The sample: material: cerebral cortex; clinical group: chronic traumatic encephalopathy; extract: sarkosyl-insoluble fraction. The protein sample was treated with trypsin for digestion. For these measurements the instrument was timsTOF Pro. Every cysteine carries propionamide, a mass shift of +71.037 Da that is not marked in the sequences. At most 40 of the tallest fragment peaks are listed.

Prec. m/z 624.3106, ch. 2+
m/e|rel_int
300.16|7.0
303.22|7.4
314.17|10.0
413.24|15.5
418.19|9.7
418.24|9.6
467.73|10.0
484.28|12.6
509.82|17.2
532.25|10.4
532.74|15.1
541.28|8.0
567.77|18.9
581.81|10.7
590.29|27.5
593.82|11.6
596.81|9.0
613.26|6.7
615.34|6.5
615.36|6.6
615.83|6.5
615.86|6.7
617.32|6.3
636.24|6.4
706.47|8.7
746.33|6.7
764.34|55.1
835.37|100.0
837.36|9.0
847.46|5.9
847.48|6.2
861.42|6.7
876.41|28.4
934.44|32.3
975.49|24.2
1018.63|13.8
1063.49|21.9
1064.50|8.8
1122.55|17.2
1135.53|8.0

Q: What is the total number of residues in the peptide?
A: Its length is 11 residues.

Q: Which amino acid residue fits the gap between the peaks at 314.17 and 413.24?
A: The observed gap, 99.07, agrees with the residue mass of valine (V), 99.07.

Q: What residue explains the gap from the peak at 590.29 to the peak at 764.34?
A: The gap comes to 174.05. The residue that fits is cysteine (C) with propionamide, residue mass 174.05.

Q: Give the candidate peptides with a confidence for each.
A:
1. LAEVACGDDRK | very high

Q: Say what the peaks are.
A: 835.37 (y7+); 764.34 (y6+); 934.44 (y8+); 590.29 (y5+); 1063.49 (y9+); 567.77 (y10++); 413.24 (b4+); 484.28 (b5+); 532.25 (y9++); 467.73 (y8++); 314.17 (b3+); 418.19 (y7++); 418.24 (y3+); 303.22 (y2+); 300.16 (int. AEV); 746.33 (y6-H2O+)

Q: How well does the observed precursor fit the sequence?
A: m/z calculated: 624.3061. Resulting error: +7.3 ppm.

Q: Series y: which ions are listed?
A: y2, y3, y5, y6, y7, y8, y9 and y10.

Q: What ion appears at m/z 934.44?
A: The m/z 934.44 peak is y8+, meaning the last 8 residues (VACGDDRK), charge 1+.